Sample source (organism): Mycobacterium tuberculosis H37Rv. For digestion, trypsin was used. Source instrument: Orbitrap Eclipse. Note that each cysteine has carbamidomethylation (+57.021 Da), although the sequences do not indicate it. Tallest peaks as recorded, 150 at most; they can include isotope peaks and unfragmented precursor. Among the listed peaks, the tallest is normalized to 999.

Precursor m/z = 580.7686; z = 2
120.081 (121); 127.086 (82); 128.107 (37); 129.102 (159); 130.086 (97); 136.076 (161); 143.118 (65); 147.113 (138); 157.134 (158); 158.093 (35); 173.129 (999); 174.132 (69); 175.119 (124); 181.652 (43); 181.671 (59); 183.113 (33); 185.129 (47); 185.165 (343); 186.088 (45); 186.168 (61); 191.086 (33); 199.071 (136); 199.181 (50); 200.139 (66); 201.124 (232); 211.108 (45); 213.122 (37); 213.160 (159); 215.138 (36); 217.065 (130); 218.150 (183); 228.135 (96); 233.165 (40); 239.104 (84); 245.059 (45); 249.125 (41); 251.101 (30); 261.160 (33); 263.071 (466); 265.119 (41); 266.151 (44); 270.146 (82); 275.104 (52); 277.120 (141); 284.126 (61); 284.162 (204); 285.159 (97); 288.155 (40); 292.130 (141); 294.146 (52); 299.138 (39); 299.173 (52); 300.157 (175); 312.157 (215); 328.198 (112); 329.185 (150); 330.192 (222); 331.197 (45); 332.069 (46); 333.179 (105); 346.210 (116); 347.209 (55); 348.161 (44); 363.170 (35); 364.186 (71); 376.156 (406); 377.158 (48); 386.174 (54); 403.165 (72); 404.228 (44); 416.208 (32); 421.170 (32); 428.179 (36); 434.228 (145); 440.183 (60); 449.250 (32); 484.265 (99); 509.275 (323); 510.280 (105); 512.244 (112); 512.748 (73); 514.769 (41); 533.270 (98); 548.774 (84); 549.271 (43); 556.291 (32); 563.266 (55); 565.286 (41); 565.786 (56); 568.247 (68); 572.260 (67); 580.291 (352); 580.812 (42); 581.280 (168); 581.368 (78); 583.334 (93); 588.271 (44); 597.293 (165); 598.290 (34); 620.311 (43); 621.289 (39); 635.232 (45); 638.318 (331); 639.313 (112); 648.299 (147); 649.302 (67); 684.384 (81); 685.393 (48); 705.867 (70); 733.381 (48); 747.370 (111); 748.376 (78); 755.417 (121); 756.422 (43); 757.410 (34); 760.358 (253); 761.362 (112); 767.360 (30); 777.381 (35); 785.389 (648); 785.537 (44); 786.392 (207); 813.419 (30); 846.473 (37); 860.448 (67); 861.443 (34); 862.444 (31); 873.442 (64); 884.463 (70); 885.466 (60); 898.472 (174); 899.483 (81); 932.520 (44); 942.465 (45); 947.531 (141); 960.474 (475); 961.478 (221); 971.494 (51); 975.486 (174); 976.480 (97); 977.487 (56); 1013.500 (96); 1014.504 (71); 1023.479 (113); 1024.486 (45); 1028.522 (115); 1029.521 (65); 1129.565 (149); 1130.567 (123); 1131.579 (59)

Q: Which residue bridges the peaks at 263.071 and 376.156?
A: Difference 113.085, in line with leucine or isoleucine (L/I) (residue mass 113.084).

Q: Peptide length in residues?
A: 9 amino acid residues.

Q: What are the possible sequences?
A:
* M[+15.9949]DLFEYQAK (99%)

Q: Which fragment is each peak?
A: immonium F = 120.081; y1-H2O+ = 129.102; y1-NH3+ = 130.086; immonium Y = 136.076; y1+ = 147.113; b2-CH4SO+ = 199.071; y2-H2O+ = 200.139; y2-NH3+ = 201.124; y2+ = 218.150; b2-H2O+ = 245.059; b2+ = 263.071; b3-CH4SO+ = 312.157; y3-H2O+ = 328.198; y3-NH3+ = 329.185; y3+ = 346.210; a3+ = 348.161; internal-YQA = 363.170; b3+ = 376.156; b3+ isotope = 377.158; internal-FEY = 440.183; y4+ = 509.275; y4+ isotope = 510.280; precursor-CH4SO++ = 548.774; precursor-CH4SO++ isotope = 549.271; internal-FEYQ = 568.247; precursor-NH3++ = 572.260; b5-CH4SO+ = 588.271; y5-H2O+ = 620.311; y5-NH3+ = 621.289; y5+ = 638.318; y6+ = 785.389; y6+ isotope = 786.392; y7+ = 898.472; y7+ isotope = 899.483; y8+ = 1013.500; y8+ isotope = 1014.504
Apparently also in the isolation window: VIVQGITGSEATVHTAR [z=3] - y1+ = 175.119; b2+ = 213.160; y3+ = 347.209; y4+ = 484.265; y5+ = 583.334; y6+ = 684.384; y7+ = 755.417; y8+ = 884.463; y9+ = 971.494; y10+ = 1028.522; y11+ = 1129.565